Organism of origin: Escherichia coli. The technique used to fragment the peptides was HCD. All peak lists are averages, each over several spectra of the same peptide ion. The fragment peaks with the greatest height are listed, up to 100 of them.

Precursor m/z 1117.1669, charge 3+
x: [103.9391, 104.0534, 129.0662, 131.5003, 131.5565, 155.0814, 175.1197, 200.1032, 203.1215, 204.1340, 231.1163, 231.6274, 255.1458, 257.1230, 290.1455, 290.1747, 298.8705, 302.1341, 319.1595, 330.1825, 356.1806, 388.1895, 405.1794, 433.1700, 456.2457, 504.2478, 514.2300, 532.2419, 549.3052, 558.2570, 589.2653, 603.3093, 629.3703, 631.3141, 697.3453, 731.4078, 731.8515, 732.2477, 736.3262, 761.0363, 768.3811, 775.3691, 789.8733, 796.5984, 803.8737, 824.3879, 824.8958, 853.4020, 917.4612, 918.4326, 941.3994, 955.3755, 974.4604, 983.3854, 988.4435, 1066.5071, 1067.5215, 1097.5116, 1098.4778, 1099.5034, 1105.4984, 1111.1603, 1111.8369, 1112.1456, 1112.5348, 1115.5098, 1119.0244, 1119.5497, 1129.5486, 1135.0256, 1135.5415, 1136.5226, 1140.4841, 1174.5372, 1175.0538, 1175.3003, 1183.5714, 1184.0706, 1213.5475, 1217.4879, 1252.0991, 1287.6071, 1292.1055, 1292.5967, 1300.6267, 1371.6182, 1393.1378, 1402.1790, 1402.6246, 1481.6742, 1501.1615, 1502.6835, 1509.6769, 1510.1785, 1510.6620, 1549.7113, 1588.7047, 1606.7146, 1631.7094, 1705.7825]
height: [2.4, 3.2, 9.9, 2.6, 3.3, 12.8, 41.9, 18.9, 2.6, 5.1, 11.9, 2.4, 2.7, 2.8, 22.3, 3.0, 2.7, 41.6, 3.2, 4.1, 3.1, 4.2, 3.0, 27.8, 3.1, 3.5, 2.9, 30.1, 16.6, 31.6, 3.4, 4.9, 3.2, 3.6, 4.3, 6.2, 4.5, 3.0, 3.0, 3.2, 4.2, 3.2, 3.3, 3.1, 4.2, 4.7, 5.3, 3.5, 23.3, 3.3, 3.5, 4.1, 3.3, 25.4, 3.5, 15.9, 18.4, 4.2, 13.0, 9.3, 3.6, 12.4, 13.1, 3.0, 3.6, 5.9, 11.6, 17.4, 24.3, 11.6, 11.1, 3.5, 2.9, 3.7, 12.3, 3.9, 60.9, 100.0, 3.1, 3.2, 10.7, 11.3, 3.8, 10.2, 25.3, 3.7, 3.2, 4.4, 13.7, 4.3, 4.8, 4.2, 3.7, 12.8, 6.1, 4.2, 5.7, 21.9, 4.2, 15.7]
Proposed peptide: GAAMGC[+57.0215]SN[+0.9840]PHPHGQIWANSFLPNEAEREDR [secure]
Chemical formula: C141H209N45O47S2; Theoretical neutral mass: 3348.4789 Da; Bonds covered: 14 of 29; Source protein: Galactose-1-phosphate uridylyltransferase (galT, P09148); Position in protein: 155-184; Protein's organism: Escherichia coli
Fragment ions:
175.1197	y1+
290.1455	y2+
775.3691	y6+
388.1895	y6++
1115.5098	y9+
558.2570	y9++
731.8515	y12++
824.3879	y14++
1066.5071	y18++
1183.5714	y20++
1252.0991	y21++
1300.6267	y22++
1481.6742	y25++
1510.1785	y26++
129.0662	b2+
200.1032	b3+
1097.5116	y9-H2O+
1098.4778	y9-NH3+
1175.0538	y20-NH3++
1292.1055	y22-NH3++
1393.1378	y24-NH3++
1501.1615	y26-H2O++
732.2477	b8-H2O+
1111.1603	parent-H2O+++
104.0534	imm(M)
824.8958	y14++ iso1
1184.0706	y20++ iso1
1292.5967	y22-NH3++ iso1
1510.6620	y26++ iso1